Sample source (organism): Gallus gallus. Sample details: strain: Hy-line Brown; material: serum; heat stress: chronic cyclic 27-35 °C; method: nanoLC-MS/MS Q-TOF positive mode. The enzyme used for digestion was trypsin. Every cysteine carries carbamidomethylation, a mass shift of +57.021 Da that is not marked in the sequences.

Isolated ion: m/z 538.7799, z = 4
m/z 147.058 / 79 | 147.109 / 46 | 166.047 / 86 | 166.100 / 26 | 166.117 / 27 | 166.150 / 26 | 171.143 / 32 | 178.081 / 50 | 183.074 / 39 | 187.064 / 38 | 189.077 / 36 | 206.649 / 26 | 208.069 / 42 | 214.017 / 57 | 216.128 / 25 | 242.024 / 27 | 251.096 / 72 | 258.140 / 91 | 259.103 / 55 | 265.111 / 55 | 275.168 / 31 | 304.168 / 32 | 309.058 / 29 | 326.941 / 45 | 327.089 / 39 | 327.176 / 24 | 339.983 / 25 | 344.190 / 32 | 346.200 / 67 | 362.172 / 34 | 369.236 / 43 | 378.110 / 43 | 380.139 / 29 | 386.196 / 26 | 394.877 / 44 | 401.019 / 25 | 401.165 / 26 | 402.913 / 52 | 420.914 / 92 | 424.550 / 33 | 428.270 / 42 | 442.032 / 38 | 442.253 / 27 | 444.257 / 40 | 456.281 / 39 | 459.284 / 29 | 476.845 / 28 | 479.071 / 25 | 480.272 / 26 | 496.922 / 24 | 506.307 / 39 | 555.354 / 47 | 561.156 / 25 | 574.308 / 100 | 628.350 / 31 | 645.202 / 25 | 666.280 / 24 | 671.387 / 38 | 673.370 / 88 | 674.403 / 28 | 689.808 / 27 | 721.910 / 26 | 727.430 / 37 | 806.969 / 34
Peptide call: CSYEGLSKLVKDVVDLAQK
Estimated confidence: 99%
Close rivals: none close
Modifications: only the fixed ones
Formula: C94H158N24O31S
Mass error: -15.8 ppm
Explained intensity: 22%
Stretches of unproven order: C1-E4, G5-L6, S7-V13
Peak labels: y5 at 574.308 | y2-NH3 at 258.140 | y6 at 673.370 | y3 at 346.200 | y1 at 147.109 | y15^2 at 806.969 | y2 at 275.168 | int(SYE) at 380.139 | y4 at 459.284 | y4-NH3 at 442.253 | y13^2 at 721.910